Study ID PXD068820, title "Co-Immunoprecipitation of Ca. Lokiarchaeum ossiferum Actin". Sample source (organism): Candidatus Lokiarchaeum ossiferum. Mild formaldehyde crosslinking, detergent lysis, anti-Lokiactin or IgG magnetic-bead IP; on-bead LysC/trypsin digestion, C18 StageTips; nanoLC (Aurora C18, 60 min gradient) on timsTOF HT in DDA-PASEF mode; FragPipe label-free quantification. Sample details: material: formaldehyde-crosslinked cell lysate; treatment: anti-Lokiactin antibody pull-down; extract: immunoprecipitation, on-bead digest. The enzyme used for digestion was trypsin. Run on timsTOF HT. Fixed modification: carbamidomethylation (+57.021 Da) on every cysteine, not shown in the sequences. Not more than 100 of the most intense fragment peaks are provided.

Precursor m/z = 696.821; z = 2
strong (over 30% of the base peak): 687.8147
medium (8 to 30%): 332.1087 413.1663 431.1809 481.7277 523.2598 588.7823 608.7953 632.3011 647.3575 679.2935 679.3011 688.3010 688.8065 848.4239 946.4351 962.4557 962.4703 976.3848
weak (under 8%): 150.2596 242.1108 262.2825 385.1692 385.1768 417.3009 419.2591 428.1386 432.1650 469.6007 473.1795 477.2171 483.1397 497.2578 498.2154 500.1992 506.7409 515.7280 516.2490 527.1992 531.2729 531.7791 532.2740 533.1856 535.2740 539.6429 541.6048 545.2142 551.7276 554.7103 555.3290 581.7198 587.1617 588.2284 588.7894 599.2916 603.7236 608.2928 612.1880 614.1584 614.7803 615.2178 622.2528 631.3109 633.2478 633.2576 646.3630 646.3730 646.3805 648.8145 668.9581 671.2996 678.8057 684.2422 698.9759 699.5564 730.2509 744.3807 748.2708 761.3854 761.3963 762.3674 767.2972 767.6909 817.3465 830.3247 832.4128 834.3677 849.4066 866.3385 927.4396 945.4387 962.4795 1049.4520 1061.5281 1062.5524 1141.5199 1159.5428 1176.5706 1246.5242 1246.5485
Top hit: ESDVNSDTQNRK (99%)
Mods: none; Molecular formula: C53H89N19O25; Calculated monoisotopic mass: 1391.6277 Da; Protein's organism: Candidatus Lokiarchaeum; Order not shown by the fragments: T8-Q9, N10-R11
What each peak is: 332.11 = b3+, 413.17 = b4-H2O+, 431.18 = b4+, 481.73 = y8++, 527.20 = b5-H2O+, 531.27 = y9++, 531.78 = y9++ isotope, 545.21 = b5+, 588.78 = y10++, 615.22 = b6-NH3+, 632.30 = y11++, 646.36 = y5+, 687.81 = prec-H2O++, 688.30 = prec-NH3++, 688.81 = prec-NH3++ isotope, 730.25 = b7-NH3+, 761.39 = y6+, 830.32 = b8-H2O+, 848.42 = y7+, 945.44 = y8-NH3+, 962.47 = y8+, 976.38 = b9+, 1061.53 = y9+, 1159.54 = y10-NH3+, 1176.57 = y10+, 1246.52 = b11+, 1246.55 = y11-NH3+